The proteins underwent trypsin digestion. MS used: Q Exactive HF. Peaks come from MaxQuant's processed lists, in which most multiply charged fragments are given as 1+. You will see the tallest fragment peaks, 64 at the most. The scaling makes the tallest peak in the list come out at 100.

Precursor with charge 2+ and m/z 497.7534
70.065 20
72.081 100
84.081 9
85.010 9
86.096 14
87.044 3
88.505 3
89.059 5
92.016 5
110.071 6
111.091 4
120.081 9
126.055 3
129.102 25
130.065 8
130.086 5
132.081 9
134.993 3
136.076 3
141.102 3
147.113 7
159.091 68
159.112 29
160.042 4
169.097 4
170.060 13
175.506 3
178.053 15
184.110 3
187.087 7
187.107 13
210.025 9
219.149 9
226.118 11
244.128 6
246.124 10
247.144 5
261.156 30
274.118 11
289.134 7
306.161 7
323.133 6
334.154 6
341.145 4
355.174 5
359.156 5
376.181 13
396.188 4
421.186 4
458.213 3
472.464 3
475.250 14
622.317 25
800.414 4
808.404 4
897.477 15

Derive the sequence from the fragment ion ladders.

Precursor at m/z 497.7534 and 2+, hence neutral mass 993.492 Da.

Here is the y series, read from the C-terminus and starting from water plus a proton (19.018):
y1 147.113: +128.095 = K
y2 261.156: +114.043 = N
y3 376.181: +115.025 = D
y4 475.250: +99.069 = V
y5 622.317: +147.067 = F
y6 808.404: +186.087 = W
From the last y ion to the intact peptide (MH+): 186.10 = a gap consistent with W, or S + V

Putting the steps together: <gap 186.10>WFVDNK. This is not a full sequence.

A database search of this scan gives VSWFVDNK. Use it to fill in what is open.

186.10 = VS (calculated 186.100)
The whole peptide comes to 993.492 Da, against 993.492 measured.

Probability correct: 99%
Peak labels: immonium V at 72.081; immonium K-NH3 at 84.081; immonium F at 120.081; y1-H2O at 129.102; y1-NH3 at 130.086; y1 at 147.113; immonium W at 159.091; a2 at 159.112; b2-H2O at 169.097; b2 at 187.107; internal FV-CO at 219.149; y2-NH3 at 244.128; internal SW-CO at 246.124; internal FV at 247.144; y2 at 261.156; internal SW at 274.118; internal WF-CO at 306.161; internal WF at 334.154; b3-H2O at 355.174; y3-NH3 at 359.156; y3 at 376.181; y6-NH3^2 at 396.188; internal SWF at 421.186; y4 at 475.250; y5 at 622.317; y6 at 808.404